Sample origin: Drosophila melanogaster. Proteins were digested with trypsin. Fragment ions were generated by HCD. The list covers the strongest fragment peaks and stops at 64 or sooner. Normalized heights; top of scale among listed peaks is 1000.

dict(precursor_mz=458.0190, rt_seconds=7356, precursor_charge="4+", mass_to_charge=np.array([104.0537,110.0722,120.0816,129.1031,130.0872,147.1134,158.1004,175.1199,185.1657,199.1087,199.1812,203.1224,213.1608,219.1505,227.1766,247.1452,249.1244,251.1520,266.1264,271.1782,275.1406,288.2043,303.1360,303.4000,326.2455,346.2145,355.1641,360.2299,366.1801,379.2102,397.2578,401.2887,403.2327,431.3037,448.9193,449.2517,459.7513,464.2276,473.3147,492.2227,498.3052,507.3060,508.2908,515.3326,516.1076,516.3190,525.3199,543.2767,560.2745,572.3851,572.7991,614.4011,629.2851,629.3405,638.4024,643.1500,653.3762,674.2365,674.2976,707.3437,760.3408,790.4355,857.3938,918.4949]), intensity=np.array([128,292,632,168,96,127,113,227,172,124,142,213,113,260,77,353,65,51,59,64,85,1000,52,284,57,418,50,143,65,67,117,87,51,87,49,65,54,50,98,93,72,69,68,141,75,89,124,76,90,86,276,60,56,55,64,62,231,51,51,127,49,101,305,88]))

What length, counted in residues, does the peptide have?
The peptide is 16 residues long.

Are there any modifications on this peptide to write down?
The answer is no.

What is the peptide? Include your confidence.
- VFVIILPEGAHHLDLR	high

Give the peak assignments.
y1 = 175.1199; y2 = 288.2043; y3 = 403.2327; y4 = 516.3190; y5 = 653.3762; y6 = 790.4355; y8 = 918.4949; y8++ = 459.7513; y10++ = 572.7991; y11++ = 629.3405; b2 = 247.1452; b3 = 346.2145; b5 = 572.3851; y2-NH3 = 271.1782; y4-H2O = 498.3052; a2 = 219.1505; int(VI-CO) = 185.1657; int(II-CO) = 199.1812; int(VI) = 213.1608; int(II) = 227.1766; int(HL) = 251.1520; int(GAH) = 266.1264; int(VII) = 326.2455; int(PEGA) = 355.1641; int(FVI) = 360.2299; int(HLD) = 366.1801; int(FVII) = 473.3147; int(PEGAH) = 492.2227; int(PEGAHH) = 629.2851; imm H = 110.0722; imm F = 120.0816

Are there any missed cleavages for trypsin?
No, none.

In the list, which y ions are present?
y1, y2, y3, y4, y5, y6, y8, y10 and y11.

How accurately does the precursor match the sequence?
Compared with the calculated m/z (458.0163), the error amounts to +6.0 ppm.